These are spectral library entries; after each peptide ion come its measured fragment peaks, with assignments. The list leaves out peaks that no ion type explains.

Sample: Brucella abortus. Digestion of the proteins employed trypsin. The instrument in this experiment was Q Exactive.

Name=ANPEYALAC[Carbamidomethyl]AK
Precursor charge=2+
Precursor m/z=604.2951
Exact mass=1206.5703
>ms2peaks
129.103   27.6 <y1-H2O>
130.087   22.2 <y1-NH3>
147.113   7.6 <y1>
169.061   25.5 <b2-NH3>
186.088   14.4 <b2>
199.109   53.3 <PE-CO internal>
227.103   54.3 <PE internal>
378.183   26.0 <y3>
390.164   9.6 <PEY internal>
449.218   33.2 <y4>
461.201   7.7 <PEYA internal>
511.753   43.6 <y9²⁺>
562.301   29.9 <y5>
633.339   55.5 <y6>
796.404   100.0 <y7>
925.447   36.9 <y8>
1022.497   35.1 <y9>
//
Assignment confidence: secure, 99%

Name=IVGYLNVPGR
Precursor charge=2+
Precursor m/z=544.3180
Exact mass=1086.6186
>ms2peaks
136.076   10.6 <imm(Y)>
155.081   1.2 <PG internal>
175.119   7.0 <y1>
185.165   48.4 <a2>
193.098   3.4 <GY-CO internal>
213.160   16.6 <b2>
221.092   2.1 <GY internal>
228.135   2.0 <LN internal>
270.181   9.1 <b3>
312.166   12.2 <y3-NH3>
320.161   4.7 <VGY internal>
329.194   19.8 <y3>
334.176   2.0 <GYL internal>
405.250   4.3 <a4>
428.262   5.4 <y4>
433.244   1.9 <b4>
448.221   1.3 <GYLN internal>
542.307   21.3 <y5>
655.391   24.2 <y6>
818.447   7.0 <y7>
858.453   1.5 <y8-NH3>
875.475   100.0 <y8>
974.543   14.2 <y9>
//
Assignment confidence: secure, 99%

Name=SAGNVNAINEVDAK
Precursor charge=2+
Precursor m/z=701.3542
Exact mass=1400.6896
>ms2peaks
129.103   13.7 <y1-H2O>
131.082   27.5 <a2>
147.113   13.2 <y1>
159.077   33.3 <b2>
172.072   18.1 <GN internal>
216.098   8.6 <b3>
218.151   25.8 <y2>
299.171   8.7 <NAI internal>
313.115   13.7 <b4-NH3>
330.142   26.9 <b4>
333.178   25.1 <y3>
401.215   12.9 <a5>
412.183   14.0 <b5-NH3>
429.214   19.0 <b5>
432.247   17.9 <y4>
561.288   9.1 <y5>
675.330   50.5 <y6>
788.419   48.9 <y7>
859.452   45.4 <y8>
956.460   14.2 <y9-NH3>
973.498   100.0 <y9>
1072.564   26.9 <y10>
1243.630   8.4 <y12>
//
Assignment confidence: secure, 99%

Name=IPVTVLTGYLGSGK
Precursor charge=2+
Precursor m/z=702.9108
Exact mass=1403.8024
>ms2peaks
169.134   50.9 <PV-CO internal>
183.150   23.7 <a2>
197.129   39.0 <PV internal>
201.124   10.7 <VT internal>
211.145   41.7 <b2>
280.165   21.9 <PVT-H2O internal>
291.166   8.6 <y3>
298.177   31.8 <PVT internal>
310.213   12.4 <b3>
348.188   28.4 <y4>
393.247   13.6 <b4-H2O>
397.245   20.6 <PVTV internal>
411.259   9.3 <b4>
461.272   20.2 <y5>
482.334   4.6 <a5>
492.317   10.7 <b5-H2O>
510.328   10.5 <b5>
624.332   10.2 <y6>
637.358   11.3 <y13-H2O²⁺>
646.366   16.0 <y13²⁺>
681.357   37.2 <y7>
782.408   57.6 <y8>
895.481   84.2 <y9>
994.557   35.8 <y10>
1095.607   100.0 <y11>
1194.676   31.8 <y12>
1291.712   13.9 <y13>
//
Assignment confidence: secure, 99%